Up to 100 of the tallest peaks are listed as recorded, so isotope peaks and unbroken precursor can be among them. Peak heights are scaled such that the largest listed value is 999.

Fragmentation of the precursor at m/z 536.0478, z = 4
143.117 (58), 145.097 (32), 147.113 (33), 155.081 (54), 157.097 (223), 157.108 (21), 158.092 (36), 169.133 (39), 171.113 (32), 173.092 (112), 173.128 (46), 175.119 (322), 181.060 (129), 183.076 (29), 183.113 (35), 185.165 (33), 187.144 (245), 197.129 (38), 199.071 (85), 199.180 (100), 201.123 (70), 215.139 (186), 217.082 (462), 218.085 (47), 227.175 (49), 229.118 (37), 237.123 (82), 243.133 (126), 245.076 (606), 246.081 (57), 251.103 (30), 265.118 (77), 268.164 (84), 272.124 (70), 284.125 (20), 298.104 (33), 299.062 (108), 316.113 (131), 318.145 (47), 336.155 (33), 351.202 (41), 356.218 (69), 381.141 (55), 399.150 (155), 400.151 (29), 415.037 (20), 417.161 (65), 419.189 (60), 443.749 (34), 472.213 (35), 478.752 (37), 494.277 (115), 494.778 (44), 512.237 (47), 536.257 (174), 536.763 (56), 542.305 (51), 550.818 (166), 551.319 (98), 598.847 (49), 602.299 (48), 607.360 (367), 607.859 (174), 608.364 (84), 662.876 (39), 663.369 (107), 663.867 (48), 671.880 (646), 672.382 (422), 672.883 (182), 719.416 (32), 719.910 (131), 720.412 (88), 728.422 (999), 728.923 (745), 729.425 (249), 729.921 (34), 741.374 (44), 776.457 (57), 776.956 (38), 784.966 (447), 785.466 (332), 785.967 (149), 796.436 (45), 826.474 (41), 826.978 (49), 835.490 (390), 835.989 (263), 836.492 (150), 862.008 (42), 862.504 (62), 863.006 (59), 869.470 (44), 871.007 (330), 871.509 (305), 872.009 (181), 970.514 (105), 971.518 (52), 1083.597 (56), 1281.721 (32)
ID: GVDEATIIEILTKRNNAQR (secure)
Molecular formula: C90H157N29O31; Calculated mass: 2140.1600 Da; Intensity explained: 85%; Cleavages seen: 13 of 18; Stretches of unproven order: G1-V2, K13-R14, N15-Q18
Fragment matches: 145.097 (internal AT-CO), 155.081 (internal AT-H2O), 157.097 (b2+), 157.108 (y1-H2O+), 158.092 (y1-NH3+), 173.092 (internal AT), 175.119 (y1+), 187.144 (internal TI-CO), 197.129 (internal TI-H2O), 199.180 (internal II-CO), 215.139 (internal TI), 217.082 (internal DE-CO), 218.085 (internal DE-CO 13C), 227.175 (internal II), 243.133 (internal IE), 245.076 (internal DE), 246.081 (internal DE 13C), 272.124 (b3+), 298.104 (internal DEA-H2O), 316.113 (internal DEA), 356.218 (internal IIE), 417.161 (internal DEAT), 443.749 (y7++), 494.277 (y8++), 494.778 (y8++ 13C), 542.305 (y9-NH3++), 550.818 (y9++), 551.319 (y9++ 13C), 598.847 (y10-NH3++), 602.299 (y5+), 607.360 (y10++), 607.859 (y10++ 13C), 608.364 (y10++ 13C2), 662.876 (y11-H2O++), 663.369 (y11-NH3++), 663.867 (y11-NH3++ 13C), 671.880 (y11++), 672.382 (y11++ 13C), 672.883 (y11++ 13C2), 719.416 (y12-H2O++), 719.910 (y12-NH3++), 720.412 (y12-NH3++ 13C), 728.422 (y12++), 728.923 (y12++ 13C), 729.425 (y12++ 13C2), 729.921 (y12++ 13C3), 741.374 (y6-NH3+), 776.457 (y13-NH3++), 776.956 (y13-NH3++ 13C), 784.966 (y13++), 785.466 (y13++ 13C), 785.967 (y13++ 13C2), 826.978 (y14-NH3++), 835.490 (y14++), 835.989 (y14++ 13C), 836.492 (y14++ 13C2), 862.008 (y15-H2O++), 862.504 (y15-H2O++ 13C), 863.006 (y15-H2O++ 13C2), 869.470 (y7-NH3+), 871.007 (y15++), 871.509 (y15++ 13C), 872.009 (y15++ 13C2), 970.514 (y8-NH3+), 971.518 (y8-NH3+ 13C), 1083.597 (y9-NH3+)

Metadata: The specimen is from Equus caballus. Cleavage enzyme: trypsin. Fragmentation method: HCD.